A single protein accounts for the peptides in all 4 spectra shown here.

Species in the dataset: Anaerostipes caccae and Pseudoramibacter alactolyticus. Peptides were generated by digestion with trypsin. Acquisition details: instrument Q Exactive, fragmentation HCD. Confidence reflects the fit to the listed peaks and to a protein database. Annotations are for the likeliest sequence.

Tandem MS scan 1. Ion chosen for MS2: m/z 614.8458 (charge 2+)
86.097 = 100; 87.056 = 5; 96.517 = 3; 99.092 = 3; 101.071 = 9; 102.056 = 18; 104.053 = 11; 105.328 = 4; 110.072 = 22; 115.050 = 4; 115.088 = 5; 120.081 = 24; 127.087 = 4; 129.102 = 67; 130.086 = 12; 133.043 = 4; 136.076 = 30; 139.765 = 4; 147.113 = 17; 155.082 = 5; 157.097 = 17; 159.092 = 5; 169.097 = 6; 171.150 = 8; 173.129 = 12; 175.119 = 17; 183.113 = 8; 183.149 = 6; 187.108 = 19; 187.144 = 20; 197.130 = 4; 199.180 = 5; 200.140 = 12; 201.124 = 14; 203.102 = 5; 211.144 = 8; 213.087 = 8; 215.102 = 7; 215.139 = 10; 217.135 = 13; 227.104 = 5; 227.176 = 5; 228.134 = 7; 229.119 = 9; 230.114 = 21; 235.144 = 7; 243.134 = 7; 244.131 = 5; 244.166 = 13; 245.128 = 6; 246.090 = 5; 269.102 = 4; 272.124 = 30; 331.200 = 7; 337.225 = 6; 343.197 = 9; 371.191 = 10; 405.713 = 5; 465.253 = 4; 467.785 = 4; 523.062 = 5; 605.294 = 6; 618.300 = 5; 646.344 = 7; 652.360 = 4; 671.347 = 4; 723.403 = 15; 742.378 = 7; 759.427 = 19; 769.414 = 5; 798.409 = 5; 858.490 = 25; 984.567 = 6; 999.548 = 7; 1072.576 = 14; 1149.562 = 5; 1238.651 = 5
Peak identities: 147.113 [y1], 244.166 [y2], 331.200 [y3], 646.344 [y6], 759.427 [y7], 858.490 [y8], 1072.576 [y10], 157.097 [b2], 272.124 [b3], 371.191 [b4], 130.086 [y1-NH3], 129.102 [a2], 244.131 [a3], 343.197 [a4], 86.097 [L/I immonium]
Best candidate: GVDVVLDISSPK [0.99]

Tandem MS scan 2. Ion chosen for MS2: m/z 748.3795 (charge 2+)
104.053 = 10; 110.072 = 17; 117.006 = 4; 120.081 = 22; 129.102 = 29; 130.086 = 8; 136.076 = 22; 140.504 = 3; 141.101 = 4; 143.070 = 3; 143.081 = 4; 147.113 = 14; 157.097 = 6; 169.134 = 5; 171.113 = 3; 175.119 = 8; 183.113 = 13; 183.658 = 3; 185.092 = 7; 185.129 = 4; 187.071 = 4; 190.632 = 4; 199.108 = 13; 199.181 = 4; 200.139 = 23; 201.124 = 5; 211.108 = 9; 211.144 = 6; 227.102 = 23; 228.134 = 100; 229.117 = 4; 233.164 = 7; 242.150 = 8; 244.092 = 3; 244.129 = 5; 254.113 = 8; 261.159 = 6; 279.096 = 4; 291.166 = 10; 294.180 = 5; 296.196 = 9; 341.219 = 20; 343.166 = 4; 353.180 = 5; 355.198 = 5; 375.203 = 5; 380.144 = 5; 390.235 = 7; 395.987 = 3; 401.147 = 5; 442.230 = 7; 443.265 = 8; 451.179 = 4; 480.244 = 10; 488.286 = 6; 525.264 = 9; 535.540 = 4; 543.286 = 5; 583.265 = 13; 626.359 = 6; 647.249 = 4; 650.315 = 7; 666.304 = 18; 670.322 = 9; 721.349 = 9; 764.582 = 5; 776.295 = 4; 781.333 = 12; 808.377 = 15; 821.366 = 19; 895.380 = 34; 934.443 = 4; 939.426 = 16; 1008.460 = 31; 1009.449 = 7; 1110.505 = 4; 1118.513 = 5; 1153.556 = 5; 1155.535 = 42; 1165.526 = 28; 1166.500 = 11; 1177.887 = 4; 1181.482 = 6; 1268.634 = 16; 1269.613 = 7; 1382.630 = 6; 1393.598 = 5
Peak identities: 147.113 [y1], 294.180 [y2], 480.244 [y4], 666.304 [y6], 781.333 [y7], 895.380 [y8], 1008.460 [y9], 1155.535 [y10], 1268.634 [y11], 228.134 [b2], 341.219 [b3], 488.286 [b4], 129.102 [y1-H2O], 130.086 [y1-NH3], 211.108 [b2-NH3], 200.139 [a2], 187.071 [int(GE)], 233.164 [int(IF-CO)], 244.092 [int(GEG)], 261.159 [int(IF)], 375.203 [int(NIF)], 120.081 [F immonium]
Best candidate: INIFLNDGEGEFK [0.99]

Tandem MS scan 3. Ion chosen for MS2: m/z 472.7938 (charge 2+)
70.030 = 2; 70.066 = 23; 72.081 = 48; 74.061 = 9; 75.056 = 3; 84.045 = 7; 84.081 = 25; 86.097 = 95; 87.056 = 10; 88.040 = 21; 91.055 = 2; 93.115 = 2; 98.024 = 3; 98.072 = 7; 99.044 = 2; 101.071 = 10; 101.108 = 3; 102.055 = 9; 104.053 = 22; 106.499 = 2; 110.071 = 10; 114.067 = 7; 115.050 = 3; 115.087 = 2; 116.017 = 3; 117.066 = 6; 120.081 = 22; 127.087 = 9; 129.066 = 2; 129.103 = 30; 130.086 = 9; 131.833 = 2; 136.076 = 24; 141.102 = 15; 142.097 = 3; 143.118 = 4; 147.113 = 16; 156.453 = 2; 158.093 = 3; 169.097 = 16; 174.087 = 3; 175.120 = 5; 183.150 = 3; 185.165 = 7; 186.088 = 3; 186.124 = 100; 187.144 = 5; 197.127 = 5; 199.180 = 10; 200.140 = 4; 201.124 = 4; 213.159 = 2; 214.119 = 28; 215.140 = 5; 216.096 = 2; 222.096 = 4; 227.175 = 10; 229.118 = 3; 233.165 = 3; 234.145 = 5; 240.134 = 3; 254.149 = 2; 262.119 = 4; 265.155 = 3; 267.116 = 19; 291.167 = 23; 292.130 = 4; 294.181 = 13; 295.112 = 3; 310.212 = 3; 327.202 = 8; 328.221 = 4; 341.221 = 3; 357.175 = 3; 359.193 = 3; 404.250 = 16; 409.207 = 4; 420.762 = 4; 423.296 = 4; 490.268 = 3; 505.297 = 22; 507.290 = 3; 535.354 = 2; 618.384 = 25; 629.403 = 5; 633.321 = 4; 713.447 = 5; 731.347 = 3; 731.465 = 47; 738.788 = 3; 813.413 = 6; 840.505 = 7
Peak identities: 147.113 [y1], 234.145 [y2], 291.167 [y3], 404.250 [y4], 505.297 [y5], 618.384 [y6], 731.465 [y7], 214.119 [b2], 327.202 [b3], 129.103 [y1-H2O], 130.086 [y1-NH3], 87.056 [a1], 186.124 [a2], 185.165 [int(VL-CO)], 187.144 [int(LT-CO)], 197.127 [int(LT-H2O)], 199.180 [int(LL-CO)], 213.159 [int(VL)], 215.140 [int(LT)], 227.175 [int(LL)], 310.212 [int(LLT-H2O)], 328.221 [int(LLT)], 359.193 [int(TLGS)], 72.081 [V immonium], 74.061 [T immonium], 84.081 [K-NH3 immonium], 86.097 [L/I immonium], 101.108 [K immonium]
Best candidate: NVLLTLGSK [0.99]

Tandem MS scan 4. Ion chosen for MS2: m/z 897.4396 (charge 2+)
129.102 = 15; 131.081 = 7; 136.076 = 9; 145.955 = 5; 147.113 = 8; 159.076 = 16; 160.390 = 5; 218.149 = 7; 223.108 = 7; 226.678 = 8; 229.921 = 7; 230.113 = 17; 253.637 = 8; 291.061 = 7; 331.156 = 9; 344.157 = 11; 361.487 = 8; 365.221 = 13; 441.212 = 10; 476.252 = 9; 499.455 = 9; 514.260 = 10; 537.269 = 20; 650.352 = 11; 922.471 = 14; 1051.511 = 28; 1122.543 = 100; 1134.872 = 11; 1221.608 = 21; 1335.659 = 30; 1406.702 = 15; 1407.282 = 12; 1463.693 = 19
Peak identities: 147.113 [y1], 218.149 [y2], 365.221 [y3], 537.269 [y5], 650.352 [y6], 922.471 [y9], 1051.511 [y10], 1122.543 [y11], 1221.608 [y12], 1335.659 [y13], 1406.702 [y14], 1463.693 [y15], 159.076 [b2], 230.113 [b3], 331.156 [b4], 129.102 [y1-H2O], 441.212 [b6-H2O], 131.081 [a2], 344.157 [int(TGAN)]
Best candidate: SAATGANVAESNALGDFAK [0.99]

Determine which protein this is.
Tagatose-6-phosphate kinase (pfkB, B0MEG3, Anaerostipes caccae).

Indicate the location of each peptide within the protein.
INIFLNDGEGEFK (109-121), GVDVVLDISSPK (176-187), NVLLTLGSK (234-242), SAATGANVAESNALGDFAK (294-312).

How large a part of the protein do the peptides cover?
Residues covered: 53; residues in the protein: 327; coverage: 16%.